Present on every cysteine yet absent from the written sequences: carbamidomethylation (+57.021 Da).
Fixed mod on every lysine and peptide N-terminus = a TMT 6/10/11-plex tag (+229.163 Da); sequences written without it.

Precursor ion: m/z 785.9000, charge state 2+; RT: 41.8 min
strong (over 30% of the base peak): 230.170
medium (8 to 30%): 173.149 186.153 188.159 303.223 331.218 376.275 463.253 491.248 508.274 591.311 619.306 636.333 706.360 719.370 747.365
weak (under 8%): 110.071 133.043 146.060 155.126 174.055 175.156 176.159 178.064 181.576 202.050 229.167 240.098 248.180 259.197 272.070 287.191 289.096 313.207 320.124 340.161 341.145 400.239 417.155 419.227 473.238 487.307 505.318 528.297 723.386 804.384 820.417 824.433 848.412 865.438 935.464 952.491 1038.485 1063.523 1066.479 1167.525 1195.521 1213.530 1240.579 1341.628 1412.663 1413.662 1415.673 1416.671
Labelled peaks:
133.043,immonium C(cam)
230.170,whole tag
303.223,a1
331.218,b1
376.275,y1
417.155,int CQQ
463.253,a2
473.238,b2-H2O
487.307,y2-H2O
491.248,b2
505.318,y2
591.311,a3
619.306,b3
706.360,y3-NH3
719.370,a4
723.386,y3
747.365,b4
820.417,a5
824.433,y4
848.412,b5
935.464,y5-NH3
952.491,y5
1038.485,a6
1063.523,y6-NH3
1066.479,b6
1167.525,a7
1195.521,b7
1240.579,y7
Top candidate: TCQQTW[Dioxidation]EK, 0.90
Mods: dioxidation on W6
Calculated monoisotopic mass: 1569.7863 Da
Mass error: -0.5 ppm
Intensity explained: 68%
Bond coverage: 7 of 7
Source protein: V-type proton ATPase subunit C 1 (Atp6v1c1, Q9Z1G3)
Location: 14-21
Organism: Mus musculus
Order taken from the database: none

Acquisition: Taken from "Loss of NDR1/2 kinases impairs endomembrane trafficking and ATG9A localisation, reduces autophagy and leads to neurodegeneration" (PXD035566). This sample is of Mus musculus origin. Sample conditions: strain: C57BL/6J background; material: hippocampus; time: postnatal day 20; extract: total proteome (phospho-enrichment flow-through), high-pH reversed-phase fraction; tmt mix: 5 control and 5 Ndr1/2 double knockout hippocampi; fraction: high-pH fraction 4. Proteins were proteolysed with trypsin. Tandem mass spectra were obtained on Orbitrap Eclipse by means of HCD fragmentation.